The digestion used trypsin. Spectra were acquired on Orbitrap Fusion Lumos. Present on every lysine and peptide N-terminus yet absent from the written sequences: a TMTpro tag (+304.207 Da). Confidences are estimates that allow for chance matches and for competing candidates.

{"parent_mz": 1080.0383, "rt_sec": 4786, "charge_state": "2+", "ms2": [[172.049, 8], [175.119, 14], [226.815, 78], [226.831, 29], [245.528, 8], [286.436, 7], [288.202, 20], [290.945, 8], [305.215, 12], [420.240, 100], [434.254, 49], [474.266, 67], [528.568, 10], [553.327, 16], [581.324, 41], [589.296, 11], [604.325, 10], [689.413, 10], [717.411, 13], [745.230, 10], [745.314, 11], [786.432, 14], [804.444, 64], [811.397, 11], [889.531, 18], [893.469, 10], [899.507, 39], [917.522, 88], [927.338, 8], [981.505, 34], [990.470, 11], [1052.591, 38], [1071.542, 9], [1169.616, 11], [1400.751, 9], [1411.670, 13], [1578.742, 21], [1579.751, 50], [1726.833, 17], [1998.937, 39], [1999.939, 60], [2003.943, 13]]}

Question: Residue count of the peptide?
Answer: It has 16 residues.

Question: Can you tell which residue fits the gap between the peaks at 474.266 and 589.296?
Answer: Delta = 115.030; match: aspartate (D) (residue mass 115.027).

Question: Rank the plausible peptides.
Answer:
- EFPAGSYLWSQDGEIR (prob. 99%)

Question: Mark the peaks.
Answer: {"474.266": "y4", "434.254": "b1", "581.324": "b2", "1578.742": "y14", "288.202": "y2", "553.327": "a2", "175.119": "y1", "305.215": "cleaved tag", "1169.616": "b8", "589.296": "y5", "990.470": "y8", "893.469": "b6"}

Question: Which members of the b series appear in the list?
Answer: b1, b2, b6 and b8.

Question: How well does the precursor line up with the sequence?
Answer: Calc. m/z 1080.0401, error -1.6 ppm.